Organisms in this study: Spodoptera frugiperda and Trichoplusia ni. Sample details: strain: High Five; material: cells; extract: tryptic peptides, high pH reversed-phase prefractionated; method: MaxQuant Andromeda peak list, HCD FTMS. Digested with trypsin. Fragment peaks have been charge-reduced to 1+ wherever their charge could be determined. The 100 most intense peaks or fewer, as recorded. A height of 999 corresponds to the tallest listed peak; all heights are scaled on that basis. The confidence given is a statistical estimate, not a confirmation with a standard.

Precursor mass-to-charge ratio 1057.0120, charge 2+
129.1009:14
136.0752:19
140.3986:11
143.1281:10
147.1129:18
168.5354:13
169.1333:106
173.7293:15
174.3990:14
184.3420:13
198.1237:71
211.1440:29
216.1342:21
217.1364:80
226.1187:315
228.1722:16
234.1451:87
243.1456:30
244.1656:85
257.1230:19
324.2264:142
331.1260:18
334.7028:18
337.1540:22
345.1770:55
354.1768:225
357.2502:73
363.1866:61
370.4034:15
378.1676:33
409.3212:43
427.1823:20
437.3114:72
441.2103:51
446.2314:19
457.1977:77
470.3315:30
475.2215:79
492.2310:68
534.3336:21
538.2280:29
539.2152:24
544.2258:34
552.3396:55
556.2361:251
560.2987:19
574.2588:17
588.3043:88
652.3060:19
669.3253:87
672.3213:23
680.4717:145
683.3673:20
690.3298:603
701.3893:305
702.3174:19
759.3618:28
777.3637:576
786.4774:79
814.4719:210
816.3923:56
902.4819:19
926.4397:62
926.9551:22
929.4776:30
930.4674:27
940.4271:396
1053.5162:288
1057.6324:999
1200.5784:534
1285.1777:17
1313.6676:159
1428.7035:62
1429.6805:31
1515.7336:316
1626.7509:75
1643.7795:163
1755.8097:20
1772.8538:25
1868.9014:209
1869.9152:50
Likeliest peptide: LMPQQSDIFLYSPTEESK
Confidence: 99%
Elemental formula: C94H145N21O32S | Calculated mass: 2112.0085 Da | Bonds covered: 14 of 17 | Neutral mass: 2112.009 Da | Order taken from the database: L1-M2, P3-Q4, P13-T14
Peak assignments: 690.3298 y6, 777.3637 y7, 1200.5784 y10, 940.4271 y8, 1515.7336 y13, 226.1187 int. PQ, 1053.5162 y9, 556.2361 int. PQQSD, 354.1768 int. PQQ, 1868.9014 y16, 1643.7795 y14, 1313.6676 y11, 234.1451 y2, 669.3253 int. PQQSDI, 217.1364 a2, 1626.7509 y14-NH3, 198.1237 int. PQ-CO, 492.2310 y4, 1428.7035 y12, 926.4397 y16-NH3^2+, 363.1866 y3, 345.1770 y3-H2O, 441.2103 int. PQQS, 1869.9152 y16 isotope, 544.2258 int. PTEES, 759.3618 y7-H2O, 672.3213 y6-H2O, 216.1342 y2-H2O, 257.1230 int. QQ, 136.0752 immonium Y, 147.1129 y1, 331.1260 int. QSD, 129.1009 y1-H2O